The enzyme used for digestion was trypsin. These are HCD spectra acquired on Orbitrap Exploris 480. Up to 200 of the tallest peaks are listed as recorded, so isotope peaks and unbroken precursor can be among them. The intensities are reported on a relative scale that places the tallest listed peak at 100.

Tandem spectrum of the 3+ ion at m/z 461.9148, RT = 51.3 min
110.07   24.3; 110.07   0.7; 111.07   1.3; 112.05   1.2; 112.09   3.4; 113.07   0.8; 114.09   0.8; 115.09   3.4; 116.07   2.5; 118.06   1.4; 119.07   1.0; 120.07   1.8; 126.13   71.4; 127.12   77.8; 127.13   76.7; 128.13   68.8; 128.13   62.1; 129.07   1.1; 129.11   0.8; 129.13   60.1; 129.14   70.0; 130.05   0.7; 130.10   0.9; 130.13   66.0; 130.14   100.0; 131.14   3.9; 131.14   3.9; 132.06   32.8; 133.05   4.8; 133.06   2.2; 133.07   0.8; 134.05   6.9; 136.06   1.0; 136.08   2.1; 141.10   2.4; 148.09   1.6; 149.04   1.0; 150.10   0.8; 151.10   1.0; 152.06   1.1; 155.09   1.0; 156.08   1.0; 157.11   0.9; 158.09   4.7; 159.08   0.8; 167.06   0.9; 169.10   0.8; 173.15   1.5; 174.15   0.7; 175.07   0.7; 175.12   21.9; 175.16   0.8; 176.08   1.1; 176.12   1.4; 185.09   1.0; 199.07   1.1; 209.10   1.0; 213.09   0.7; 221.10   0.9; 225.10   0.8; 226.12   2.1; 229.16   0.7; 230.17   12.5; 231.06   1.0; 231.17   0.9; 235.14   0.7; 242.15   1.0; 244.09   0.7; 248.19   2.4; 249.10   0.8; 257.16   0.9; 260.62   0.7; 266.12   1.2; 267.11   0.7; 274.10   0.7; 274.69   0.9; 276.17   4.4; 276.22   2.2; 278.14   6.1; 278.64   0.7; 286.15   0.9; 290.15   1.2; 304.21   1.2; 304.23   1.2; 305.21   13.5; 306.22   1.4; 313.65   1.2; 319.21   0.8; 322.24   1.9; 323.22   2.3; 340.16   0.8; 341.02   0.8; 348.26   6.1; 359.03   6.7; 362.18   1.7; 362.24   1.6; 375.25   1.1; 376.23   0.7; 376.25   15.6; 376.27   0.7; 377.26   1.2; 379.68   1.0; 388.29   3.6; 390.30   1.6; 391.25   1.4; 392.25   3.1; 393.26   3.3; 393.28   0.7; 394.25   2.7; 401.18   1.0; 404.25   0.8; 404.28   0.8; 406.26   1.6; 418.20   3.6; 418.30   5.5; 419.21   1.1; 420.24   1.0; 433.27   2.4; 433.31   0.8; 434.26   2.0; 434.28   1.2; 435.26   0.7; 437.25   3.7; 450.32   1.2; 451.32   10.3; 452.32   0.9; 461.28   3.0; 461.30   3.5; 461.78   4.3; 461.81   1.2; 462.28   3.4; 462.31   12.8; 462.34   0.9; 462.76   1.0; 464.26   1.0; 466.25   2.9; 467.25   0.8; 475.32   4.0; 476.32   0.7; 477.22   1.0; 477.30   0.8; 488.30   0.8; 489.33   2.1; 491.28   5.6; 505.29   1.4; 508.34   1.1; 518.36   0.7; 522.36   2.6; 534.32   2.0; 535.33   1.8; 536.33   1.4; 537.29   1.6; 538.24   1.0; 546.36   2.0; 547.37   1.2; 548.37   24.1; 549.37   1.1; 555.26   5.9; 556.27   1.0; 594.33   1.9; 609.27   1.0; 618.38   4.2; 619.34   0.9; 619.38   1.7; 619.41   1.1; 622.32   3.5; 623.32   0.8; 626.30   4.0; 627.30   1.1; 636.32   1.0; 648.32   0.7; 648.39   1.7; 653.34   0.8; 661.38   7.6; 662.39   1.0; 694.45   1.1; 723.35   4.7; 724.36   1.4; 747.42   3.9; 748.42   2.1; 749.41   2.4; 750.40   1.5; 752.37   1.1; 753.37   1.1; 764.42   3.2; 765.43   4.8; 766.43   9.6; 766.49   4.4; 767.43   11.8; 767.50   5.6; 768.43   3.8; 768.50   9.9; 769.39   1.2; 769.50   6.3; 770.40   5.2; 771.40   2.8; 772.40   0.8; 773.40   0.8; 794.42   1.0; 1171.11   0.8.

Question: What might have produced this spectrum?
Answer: (tmtpro)-LGADPAHQDR, probability 0.99

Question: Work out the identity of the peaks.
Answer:
130.14  tag reporter
127.12  tag reporter
127.13  tag reporter
126.13  tag reporter
129.14  tag reporter
128.13  tag reporter
130.13  tag reporter
128.13  tag reporter
129.13  tag reporter
110.07  immonium H
175.12  y1
305.21  tag ion
661.38  b4
278.14  y4^2
555.26  y4
418.30  b1
723.35  y6
158.09  y1-NH3
475.32  b2
626.30  y5
131.14  tag reporter
131.14  tag reporter
418.20  y3
112.09  immonium R-NH3
546.36  b3
362.18  y6^2
390.30  a1
176.12  y1 13C
306.22  tag ion 13C
724.36  y6 13C
111.07  immonium H 13C
290.15  y2
313.65  y5^2
419.21  y3 13C
627.30  y5 13C
401.18  y3-NH3
538.24  y4-NH3
662.39  b4 13C
609.27  y5-NH3
556.27  y4 13C
157.11  y1-H2O
129.11  immonium R
476.32  b2 13C
278.64  y4^2 13C
518.36  a3
244.09  int. GAD

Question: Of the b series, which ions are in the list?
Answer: b1, b2, b3 and b4.